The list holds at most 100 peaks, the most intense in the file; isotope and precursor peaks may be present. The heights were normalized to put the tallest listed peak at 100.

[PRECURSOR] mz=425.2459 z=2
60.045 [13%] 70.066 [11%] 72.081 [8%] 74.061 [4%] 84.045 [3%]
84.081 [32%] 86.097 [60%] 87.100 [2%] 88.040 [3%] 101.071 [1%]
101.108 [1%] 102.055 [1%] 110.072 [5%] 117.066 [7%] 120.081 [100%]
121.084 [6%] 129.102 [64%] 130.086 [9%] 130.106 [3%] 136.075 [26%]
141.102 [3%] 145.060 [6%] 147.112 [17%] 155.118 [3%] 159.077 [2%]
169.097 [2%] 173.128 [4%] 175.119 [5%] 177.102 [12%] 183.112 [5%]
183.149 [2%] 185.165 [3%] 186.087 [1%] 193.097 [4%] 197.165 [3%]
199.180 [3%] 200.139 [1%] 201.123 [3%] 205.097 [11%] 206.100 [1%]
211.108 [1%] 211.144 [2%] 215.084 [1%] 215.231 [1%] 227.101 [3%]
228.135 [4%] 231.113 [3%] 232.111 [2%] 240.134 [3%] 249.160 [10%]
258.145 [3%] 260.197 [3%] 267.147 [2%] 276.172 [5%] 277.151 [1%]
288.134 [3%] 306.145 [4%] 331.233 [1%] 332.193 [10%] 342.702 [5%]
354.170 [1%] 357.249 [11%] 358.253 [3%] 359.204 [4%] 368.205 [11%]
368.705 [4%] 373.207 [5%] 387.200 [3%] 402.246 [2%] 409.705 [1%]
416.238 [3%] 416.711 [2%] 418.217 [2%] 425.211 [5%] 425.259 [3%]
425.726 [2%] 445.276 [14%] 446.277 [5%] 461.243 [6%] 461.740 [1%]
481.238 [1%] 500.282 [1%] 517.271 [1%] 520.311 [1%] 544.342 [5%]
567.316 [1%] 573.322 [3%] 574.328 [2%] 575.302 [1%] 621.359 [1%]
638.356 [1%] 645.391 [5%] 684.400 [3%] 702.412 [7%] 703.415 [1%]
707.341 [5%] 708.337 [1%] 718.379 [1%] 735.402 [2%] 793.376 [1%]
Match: FGTVLGQK
Conf.: confident, 99%
Formula: C39H64N10O11; Calculated mass: 848.4756 Da; Precursor error: +1.9 ppm; Explained intensity: 65%; Backbone bonds with an ion: 6 of 7; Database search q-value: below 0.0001; Measured neutral mass: 848.477 Da; Residues whose order the peaks leave open: G6-Q7
Ions assigned:
147.112: y1
332.193: y3
445.276: y4
544.342: y5
645.391: y6
702.412: y7
205.097: b2
306.145: b3
129.102: y1-18
130.086: y1-17
258.145: y2-17
684.400: y7-18
342.702: y7-18^2+
288.134: b3-18
387.200: b4-18
500.282: b5-18
177.102: a2
416.238: parent-18^2+
159.077: int. GT
173.128: int. TV-28
183.112: int. TV-18
186.087: int. GQ
201.123: int. TV
72.081: immonium V
74.061: immonium T
84.045: immonium Q-17
84.081: immonium K-17
86.097: immonium L/I
101.071: immonium Q
101.108: immonium K
120.081: immonium F
87.100: immonium L/I 13C
121.084: immonium F 13C
130.106: y1-18 13C
206.100: b2 13C
446.277: y4 13C
703.415: y7 13C

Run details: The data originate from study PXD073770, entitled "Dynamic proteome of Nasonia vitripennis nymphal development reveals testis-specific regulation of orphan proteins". Species: Nasonia vitripennis. Digestion: trypsin. Data acquired on Q Exactive HF.